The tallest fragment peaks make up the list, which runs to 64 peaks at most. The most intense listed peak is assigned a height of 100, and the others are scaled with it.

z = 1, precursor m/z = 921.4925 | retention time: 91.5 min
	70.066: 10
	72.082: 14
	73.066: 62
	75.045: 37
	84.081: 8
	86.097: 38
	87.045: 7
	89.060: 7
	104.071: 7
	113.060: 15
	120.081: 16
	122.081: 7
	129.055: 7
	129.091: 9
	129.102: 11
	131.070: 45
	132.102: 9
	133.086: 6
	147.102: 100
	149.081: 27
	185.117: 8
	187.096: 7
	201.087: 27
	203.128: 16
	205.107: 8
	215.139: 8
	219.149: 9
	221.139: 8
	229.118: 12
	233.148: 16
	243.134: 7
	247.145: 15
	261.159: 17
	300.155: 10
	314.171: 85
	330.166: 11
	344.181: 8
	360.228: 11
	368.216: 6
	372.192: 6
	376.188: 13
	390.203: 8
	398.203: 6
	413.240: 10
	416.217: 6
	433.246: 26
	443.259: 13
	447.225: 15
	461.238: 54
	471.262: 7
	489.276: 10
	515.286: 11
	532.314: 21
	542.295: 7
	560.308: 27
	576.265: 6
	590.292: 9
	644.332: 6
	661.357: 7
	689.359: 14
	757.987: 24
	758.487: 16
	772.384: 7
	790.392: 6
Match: AELFVETI
ID confidence: 0.99
Modifications: none
Elemental formula: C43H68N8O14
Theoretical neutral mass: 920.4855 Da
Error: -0.3 ppm
Explained intensity: 41%
Backbone bonds with an ion: 6 of 7
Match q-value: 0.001
Organism: Homo sapiens
Precursor neutral mass: 920.485 Da
Peak assignments: 72.082 imm. V | 86.097 imm. L/I | 120.081 imm. F | 132.102 y_1 | 201.087 b_2 | 215.139 y_2-H2O | 233.148 y_2 | 314.171 b_3 | 330.166 VET internal | 344.181 y_3-H2O | 360.228 LFV internal | 372.192 ELF-H2O internal | 376.188 FVE internal | 390.203 ELF internal | 433.246 a_4 | 461.238 b_4 | 532.314 a_5 | 542.295 b_5-H2O | 560.308 b_5 | 661.357 a_6 | 689.359 b_6 | 772.384 b_7-H2O | 790.392 b_7

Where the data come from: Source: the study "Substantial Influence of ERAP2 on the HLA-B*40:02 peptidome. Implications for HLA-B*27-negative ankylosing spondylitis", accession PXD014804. In terms of species, the sample is from Homo sapiens. Sample conditions: strain: HMy2.C1R transfected with HLA-B*40:02; material: B lymphoblastoid cells; extract: HLA class I-bound peptides (W6/32 immunoaffinity, acid elution). The peptides were measured without protease digestion. Data were collected with HCD fragmentation on Q Exactive.